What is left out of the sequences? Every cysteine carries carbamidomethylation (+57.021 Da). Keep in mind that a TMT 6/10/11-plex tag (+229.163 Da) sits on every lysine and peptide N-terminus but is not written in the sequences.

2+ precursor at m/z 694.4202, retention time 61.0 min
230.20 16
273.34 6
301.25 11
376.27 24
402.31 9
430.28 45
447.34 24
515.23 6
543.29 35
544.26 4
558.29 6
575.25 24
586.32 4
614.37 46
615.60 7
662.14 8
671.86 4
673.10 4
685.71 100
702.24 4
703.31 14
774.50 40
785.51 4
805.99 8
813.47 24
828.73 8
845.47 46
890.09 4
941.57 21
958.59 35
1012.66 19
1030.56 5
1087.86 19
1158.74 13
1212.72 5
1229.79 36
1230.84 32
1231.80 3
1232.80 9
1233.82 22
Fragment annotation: y1 (376.27); y2 (447.34); y3 (575.25); y4 (703.31); y5 (774.50); y6 (845.47); y7 (958.59); b1 (301.25); b2 (430.28); b3 (543.29); b4 (614.37); b6 (813.47); b7 (941.57); b8 (1012.66); y3-NH3 (558.29); a1 (273.34); a2 (402.31); a3 (515.23); a4 (586.32); a6 (785.51); precursor-H2O^2 (685.71)
Possible identities: {"AELAAQQAK": 0.99}
Elemental formula: C55[13C]8H108N14[15N]2O18
Precursor error: +1.6 ppm
Source protein: Ion-transporting P-type ATPase (PAPYR_4941, A0ABQ8UL26)
Taxon: Paratrimastix pyriformis
Observed mass: 1386.826 Da
Order taken from the database: none

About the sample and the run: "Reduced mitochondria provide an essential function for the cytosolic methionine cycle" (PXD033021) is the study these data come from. Organism: Paratrimastix pyriformis. The digesting enzyme was trypsin. Instrument used: Orbitrap Fusion. Fragmentation used: CID. Fragment masses are of low resolution, good to about 0.5 m/z.